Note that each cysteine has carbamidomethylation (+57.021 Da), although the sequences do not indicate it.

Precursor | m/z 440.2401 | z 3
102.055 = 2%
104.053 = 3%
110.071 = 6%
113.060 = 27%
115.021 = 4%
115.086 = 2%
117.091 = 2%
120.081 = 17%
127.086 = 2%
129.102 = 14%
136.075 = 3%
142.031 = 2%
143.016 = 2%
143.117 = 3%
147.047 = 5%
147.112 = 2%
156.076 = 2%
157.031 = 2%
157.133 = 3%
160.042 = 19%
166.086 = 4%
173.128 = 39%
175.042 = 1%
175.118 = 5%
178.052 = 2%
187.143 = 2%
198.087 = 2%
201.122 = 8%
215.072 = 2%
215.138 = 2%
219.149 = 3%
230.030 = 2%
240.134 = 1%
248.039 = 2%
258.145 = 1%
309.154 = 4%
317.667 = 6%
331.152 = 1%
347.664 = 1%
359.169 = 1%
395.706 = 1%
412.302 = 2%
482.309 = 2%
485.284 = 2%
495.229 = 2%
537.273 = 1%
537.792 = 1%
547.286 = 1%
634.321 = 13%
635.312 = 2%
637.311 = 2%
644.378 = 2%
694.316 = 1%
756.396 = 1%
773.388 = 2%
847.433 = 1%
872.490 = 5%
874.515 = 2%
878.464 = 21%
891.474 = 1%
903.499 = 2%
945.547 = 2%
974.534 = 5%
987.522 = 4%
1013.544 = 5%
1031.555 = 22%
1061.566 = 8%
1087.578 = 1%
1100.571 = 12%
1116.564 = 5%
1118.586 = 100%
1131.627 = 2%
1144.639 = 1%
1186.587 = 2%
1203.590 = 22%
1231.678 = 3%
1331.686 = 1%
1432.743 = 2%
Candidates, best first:
1) SLGSALRPSTSRS	99%
PTMs: none | Calculated monoisotopic mass: 1317.7001 Da | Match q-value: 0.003 | Source protein: Vimentin (Vim, P20152) | Precursor neutral mass: 1317.698 Da | Stretches of unproven order: P8-S13
Peaks accounted for: 634.32: y6, 317.67: y6 2+, 395.71: y7 2+, 903.50: y8, 974.53: y9, 1061.57: y10, 1118.59: y11, 1231.68: y12, 201.12: b2, 258.15: b3, 773.39: y7-NH3, 1100.57: y11-H2O, 240.13: b3-H2O, 173.13: a2

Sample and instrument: The sample material stems from Mus musculus. The peptides went into the measurement without being digested by a protease. Spectra from Q Exactive.